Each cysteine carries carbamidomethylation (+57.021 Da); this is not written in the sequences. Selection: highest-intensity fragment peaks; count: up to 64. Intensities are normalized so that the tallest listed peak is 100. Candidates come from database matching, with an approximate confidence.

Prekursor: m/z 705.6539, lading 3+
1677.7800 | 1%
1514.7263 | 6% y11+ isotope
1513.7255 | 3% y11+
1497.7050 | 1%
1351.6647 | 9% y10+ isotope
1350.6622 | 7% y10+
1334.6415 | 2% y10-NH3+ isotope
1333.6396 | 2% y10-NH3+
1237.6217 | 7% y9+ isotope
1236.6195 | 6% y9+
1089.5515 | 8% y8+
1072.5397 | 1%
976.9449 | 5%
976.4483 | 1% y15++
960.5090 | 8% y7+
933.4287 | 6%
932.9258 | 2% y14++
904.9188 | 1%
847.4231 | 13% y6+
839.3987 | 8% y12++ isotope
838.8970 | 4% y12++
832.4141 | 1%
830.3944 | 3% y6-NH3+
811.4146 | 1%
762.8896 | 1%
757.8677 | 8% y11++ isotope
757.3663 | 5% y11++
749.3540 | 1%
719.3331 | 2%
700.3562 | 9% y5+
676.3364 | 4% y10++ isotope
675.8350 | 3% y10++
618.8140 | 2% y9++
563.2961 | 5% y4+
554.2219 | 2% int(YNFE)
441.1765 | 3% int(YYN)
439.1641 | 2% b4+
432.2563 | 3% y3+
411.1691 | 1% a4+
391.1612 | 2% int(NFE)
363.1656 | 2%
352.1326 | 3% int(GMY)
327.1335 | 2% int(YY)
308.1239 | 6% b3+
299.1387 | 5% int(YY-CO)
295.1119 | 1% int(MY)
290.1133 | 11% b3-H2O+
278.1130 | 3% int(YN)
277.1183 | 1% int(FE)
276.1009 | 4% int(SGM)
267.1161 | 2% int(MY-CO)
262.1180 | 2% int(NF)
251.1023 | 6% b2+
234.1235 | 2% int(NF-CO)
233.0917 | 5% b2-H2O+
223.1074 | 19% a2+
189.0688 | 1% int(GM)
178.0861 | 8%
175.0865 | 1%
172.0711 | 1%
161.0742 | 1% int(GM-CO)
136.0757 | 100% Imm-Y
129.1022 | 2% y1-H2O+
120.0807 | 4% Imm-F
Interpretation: YSGMYYNFEIFHMREK [confident, 99%]
Modifications: none
Monoisotopic mass: 2113.9390 Da
Explained intensity: 90%
Source protein: Eukaryotic translation initiation factor 3 subunit B (LOC113494682, A0A7E5VL21)
Residues: 422-437
Precursor neutral mass: 2113.940 Da
Order not fixed by the main ion series: R14-K16

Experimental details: Species: Trichoplusia ni. The sample: strain: High Five cells; material: purified recombinant human UBR4/KCMF1/CALM1 complex with copurified insect proteins; extract: HisTrap affinity and size-exclusion purification. Enzyme: trypsin. The instrument was Orbitrap Exploris 480, and the fragmentation method was HCD.